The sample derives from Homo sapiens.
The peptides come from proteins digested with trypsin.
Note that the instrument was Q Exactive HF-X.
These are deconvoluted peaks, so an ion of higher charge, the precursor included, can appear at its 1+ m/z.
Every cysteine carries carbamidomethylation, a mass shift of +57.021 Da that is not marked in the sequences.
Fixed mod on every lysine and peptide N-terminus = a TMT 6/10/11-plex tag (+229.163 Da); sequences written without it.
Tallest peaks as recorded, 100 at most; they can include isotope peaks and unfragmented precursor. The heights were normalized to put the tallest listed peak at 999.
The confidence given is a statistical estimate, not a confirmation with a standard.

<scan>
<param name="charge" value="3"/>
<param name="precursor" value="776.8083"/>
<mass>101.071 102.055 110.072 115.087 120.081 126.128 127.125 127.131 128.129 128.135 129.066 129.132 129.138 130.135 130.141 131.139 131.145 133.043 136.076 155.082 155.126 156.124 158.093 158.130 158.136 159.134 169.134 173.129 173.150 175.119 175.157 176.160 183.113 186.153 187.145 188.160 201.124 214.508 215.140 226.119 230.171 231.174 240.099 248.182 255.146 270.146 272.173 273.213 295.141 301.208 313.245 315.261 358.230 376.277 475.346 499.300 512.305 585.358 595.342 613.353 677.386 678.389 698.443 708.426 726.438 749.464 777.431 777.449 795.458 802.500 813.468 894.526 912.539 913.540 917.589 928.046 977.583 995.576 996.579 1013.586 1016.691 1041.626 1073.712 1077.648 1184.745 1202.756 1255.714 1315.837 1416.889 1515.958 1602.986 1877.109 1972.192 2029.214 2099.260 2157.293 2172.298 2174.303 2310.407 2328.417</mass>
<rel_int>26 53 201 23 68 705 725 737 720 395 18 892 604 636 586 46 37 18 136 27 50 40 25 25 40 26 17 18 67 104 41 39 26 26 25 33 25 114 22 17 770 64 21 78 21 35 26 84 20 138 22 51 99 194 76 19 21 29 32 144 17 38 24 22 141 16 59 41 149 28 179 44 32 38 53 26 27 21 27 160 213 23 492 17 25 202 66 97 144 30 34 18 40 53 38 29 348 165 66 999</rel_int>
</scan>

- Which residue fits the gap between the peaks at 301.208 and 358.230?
  With a residue mass of 57.021, glycine (G) matches the gap of 57.022.

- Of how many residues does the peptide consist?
  Its length is 17 residues.

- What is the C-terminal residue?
  K, that is, lysine.

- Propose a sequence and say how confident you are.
  AGPGTLSVTIEGPSKVK
Assignment confidence: 99%

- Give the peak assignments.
  376.277 = y1+, 475.346 = y2+, 1016.691 = y5+, 1073.712 = y6+, 1202.756 = y7+, 1315.837 = y8+, 1416.889 = y9+, 1515.958 = y10+, 1602.986 = y11+, 301.208 = b1+, 358.230 = b2+, 512.305 = b4+, 613.353 = b5+, 726.438 = b6+, 813.468 = b7+, 912.539 = b8+, 1013.586 = b9+, 1255.714 = b11+, 1184.745 = y7-H2O+, 977.583 = y15-NH3++, 595.342 = b5-H2O+, 708.426 = b6-H2O+, 795.458 = b7-H2O+, 894.526 = b8-H2O+, 995.576 = b9-H2O+, 273.213 = a1+, 585.358 = a5+, 698.443 = a6+, 2328.417 = precursor+, 102.055 = Imm-E, 230.171 = intact tag, 126.128 = reporter ion, 127.125 = reporter ion, 127.131 = reporter ion, 128.129 = reporter ion, 128.135 = reporter ion, 129.132 = reporter ion, 129.138 = reporter ion, 130.135 = reporter ion, 130.141 = reporter ion, 131.139 = reporter ion, 131.145 = reporter ion, 231.174 = intact tag 13C

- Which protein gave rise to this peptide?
  Filamin-B (FLNB, O75369), residues 2412 to 2428.

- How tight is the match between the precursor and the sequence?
  The deviation from the calculated m/z of 776.8084 is -0.1 ppm.

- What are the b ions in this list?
  b1, b2, b4, b5, b6, b7, b8, b9 and b11.

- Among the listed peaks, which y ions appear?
  y1, y2, y5, y6, y7, y8, y9, y10 and y11.